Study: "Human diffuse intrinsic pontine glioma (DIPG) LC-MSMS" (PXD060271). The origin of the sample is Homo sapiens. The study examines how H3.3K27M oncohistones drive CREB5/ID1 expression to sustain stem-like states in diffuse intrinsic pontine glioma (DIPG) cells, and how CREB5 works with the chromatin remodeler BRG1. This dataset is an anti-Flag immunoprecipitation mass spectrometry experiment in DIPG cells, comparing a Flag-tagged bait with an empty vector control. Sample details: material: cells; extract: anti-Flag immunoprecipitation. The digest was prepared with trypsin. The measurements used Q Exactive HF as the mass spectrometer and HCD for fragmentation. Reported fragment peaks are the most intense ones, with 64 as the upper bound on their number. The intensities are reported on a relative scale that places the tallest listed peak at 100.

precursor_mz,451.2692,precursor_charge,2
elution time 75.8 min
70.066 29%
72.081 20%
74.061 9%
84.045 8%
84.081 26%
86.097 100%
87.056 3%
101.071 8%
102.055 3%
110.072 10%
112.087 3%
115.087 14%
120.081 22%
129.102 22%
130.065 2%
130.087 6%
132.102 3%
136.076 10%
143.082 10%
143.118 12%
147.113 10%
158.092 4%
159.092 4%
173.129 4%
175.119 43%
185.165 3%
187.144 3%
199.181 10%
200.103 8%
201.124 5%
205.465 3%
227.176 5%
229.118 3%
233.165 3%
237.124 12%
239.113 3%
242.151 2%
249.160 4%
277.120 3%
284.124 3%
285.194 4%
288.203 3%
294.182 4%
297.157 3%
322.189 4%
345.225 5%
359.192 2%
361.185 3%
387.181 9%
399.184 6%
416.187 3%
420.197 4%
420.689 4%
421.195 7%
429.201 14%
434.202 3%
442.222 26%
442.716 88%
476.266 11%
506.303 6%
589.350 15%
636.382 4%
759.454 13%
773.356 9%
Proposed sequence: AAGLLMGLR
Est. probability: 0.99
Elemental formula: C39H72N12O10S | Monoisotopic mass: 900.5215 Da | Explained intensity: 33% | Protein: Neuropeptide W (NPW, Q8N729) | Protein's organism: Homo sapiens | Precursor neutral mass: 900.524 Da
Peak assignments:
Imm-L/I	86.097
Imm-R-17	112.087
a2	115.087
b2	143.082
y1-17	158.092
y1	175.119
b3	200.103
int. AGL	242.151
y2	288.203
y3	345.225
y4	476.266
y5	589.350
y7	759.454